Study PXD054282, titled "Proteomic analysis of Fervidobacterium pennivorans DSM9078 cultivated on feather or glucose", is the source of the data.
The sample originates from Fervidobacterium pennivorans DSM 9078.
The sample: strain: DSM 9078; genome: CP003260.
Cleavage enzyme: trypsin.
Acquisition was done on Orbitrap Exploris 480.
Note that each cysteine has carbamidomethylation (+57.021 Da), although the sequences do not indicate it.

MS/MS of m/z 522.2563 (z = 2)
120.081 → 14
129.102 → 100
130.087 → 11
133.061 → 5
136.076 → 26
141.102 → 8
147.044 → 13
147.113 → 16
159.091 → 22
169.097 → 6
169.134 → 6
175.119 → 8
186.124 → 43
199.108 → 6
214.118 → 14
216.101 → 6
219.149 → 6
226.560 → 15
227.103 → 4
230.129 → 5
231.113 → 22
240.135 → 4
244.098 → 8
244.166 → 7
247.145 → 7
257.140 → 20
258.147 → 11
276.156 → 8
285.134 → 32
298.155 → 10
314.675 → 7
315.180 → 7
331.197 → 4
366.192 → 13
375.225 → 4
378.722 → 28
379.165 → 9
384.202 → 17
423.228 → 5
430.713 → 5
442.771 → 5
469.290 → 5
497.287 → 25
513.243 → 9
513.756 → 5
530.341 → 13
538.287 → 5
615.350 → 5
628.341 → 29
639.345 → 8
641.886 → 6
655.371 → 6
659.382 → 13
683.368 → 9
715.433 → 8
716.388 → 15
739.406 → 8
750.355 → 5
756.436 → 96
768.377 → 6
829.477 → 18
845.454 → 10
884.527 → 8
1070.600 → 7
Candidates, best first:
1) QFETYVEK: good
Modifications: none
Theoretical neutral mass: 1042.4971 Da
Precursor mass error: +0.9 ppm
Share of listed intensity explained: 24%
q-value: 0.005
Organism: Fervidobacterium pennivorans
Measured neutral mass: 1042.498 Da
Peak assignments: [(129.10, "y1-18"), (136.08, "imm(Y)"), (147.11, "y1"), (120.08, "imm(F)"), (258.15, "y2-18"), (130.09, "y1-17"), (639.35, "y5"), (276.16, "y2"), (768.38, "y6"), (538.29, "y4"), (750.36, "b6-18"), (375.23, "y3")]